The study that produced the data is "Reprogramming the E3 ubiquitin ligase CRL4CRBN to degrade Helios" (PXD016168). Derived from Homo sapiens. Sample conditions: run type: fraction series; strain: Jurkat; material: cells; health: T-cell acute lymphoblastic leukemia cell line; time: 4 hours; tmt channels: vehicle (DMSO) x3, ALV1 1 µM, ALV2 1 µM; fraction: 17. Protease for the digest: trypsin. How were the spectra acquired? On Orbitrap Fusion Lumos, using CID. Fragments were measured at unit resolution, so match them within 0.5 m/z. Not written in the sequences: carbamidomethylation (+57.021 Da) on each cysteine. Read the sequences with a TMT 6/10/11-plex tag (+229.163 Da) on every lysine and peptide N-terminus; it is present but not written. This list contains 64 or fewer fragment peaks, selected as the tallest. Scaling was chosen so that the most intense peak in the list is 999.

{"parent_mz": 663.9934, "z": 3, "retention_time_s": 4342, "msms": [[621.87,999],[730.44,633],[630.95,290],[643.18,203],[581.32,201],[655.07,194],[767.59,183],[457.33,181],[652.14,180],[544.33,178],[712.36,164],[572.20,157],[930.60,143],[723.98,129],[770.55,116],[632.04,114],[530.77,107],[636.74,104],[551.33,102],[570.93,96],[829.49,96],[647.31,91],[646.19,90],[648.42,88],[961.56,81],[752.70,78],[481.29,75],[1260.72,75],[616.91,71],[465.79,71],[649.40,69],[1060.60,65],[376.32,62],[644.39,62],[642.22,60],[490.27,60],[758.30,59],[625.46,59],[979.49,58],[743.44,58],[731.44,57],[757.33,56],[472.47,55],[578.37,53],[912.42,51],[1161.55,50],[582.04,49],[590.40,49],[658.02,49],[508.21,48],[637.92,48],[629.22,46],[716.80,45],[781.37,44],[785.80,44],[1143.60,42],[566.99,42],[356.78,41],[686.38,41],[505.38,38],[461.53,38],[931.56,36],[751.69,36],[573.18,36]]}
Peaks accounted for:
457.33 → y4
544.33 → y5 +S
730.44 → y6 +W
829.49 → y7 +V
930.60 → y8 +T
465.79 → y8 2+
472.47 → b2 +NQ
961.56 → b6
1060.60 → b7 +V
530.77 → b7 2+
1161.55 → b8 +T
581.32 → b8 2+
1260.72 → b9 +V
630.95 → b9 2+
723.98 → b10 2+ +W
767.59 → b11 2+ +S
712.36 → y6-H2O
1143.60 → b8-H2O
621.87 → b9-H2O 2+
731.44 → y6 isotope
931.56 → y8 isotope
Proposed sequence: NQYD(-h2o)NDVTVWSPQGR - possible; NQYDND(-h2o)VTVWSPQGR - possible
Same sequence; the site is what is uncertain.
From protein: Proteasome subunit alpha type-1 (PSMA1, P25786)
Protein positions: 4-18
Protein's organism: Homo sapiens
Measured neutral mass: 1988.958 Da